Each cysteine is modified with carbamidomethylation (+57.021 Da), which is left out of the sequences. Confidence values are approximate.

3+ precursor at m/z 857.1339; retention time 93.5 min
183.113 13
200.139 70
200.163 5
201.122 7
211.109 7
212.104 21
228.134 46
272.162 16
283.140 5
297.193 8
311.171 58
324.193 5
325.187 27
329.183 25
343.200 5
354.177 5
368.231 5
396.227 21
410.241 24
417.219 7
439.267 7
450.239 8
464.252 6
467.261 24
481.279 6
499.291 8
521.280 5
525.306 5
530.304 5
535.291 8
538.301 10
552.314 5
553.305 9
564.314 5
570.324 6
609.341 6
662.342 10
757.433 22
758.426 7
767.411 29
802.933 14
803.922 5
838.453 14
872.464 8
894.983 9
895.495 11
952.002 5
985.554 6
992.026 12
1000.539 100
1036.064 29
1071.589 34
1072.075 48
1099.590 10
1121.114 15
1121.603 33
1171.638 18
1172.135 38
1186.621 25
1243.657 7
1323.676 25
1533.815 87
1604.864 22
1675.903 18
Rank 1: NLTVAAPNIAAPIHSNLDLNLGGGAR - 99%
Molecular formula: C111H185N35O35; Explained intensity: 84%; Species: Ramazzottius varieornatus; Observed mass: 2568.380 Da
Peak labels: {"183.11": "internal TV-18", "200.14": "a2", "201.12": "internal TV", "211.11": "b2-17", "212.10": "internal PN", "228.13": "b2", "272.16": "internal TVA", "283.14": "internal APN", "311.17": "b3-18", "325.19": "internal PNI", "329.18": "b3", "343.20": "internal TVAA", "354.18": "internal AAPN", "396.23": "internal APNI", "410.24": "b4-18", "417.22": "y5", "467.26": "internal PNIAA", "481.28": "b5-18", "499.29": "b5", "530.30": "y6", "552.31": "b6-18", "553.31": "b6-17", "564.31": "internal PNIAAP", "570.32": "b6", "662.34": "y13^2+", "757.43": "y8", "767.41": "y15^2+", "802.93": "y16^2+", "838.45": "y17^2+", "872.46": "y9", "894.98": "y18^2+", "952.00": "y19^2+", "985.55": "y10", "992.03": "y20-17^2+", "1000.54": "y20^2+", "1036.06": "y21^2+", "1071.59": "y22^2+", "1099.59": "y11", "1121.11": "y23^2+", "1171.64": "y24^2+", "1172.14": "y24^2+ M+1", "1186.62": "y12", "1323.68": "y13", "1533.82": "y15", "1604.86": "y16", "1675.90": "y17"}

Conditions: Species listed for the study: Ramazzottius varieornatus and Hypsibius exemplaris. Sample details: material: storage cells; treatment: starved 48 h. Protein digestion was performed with trypsin. Acquisition: HCD on Orbitrap Exploris 480.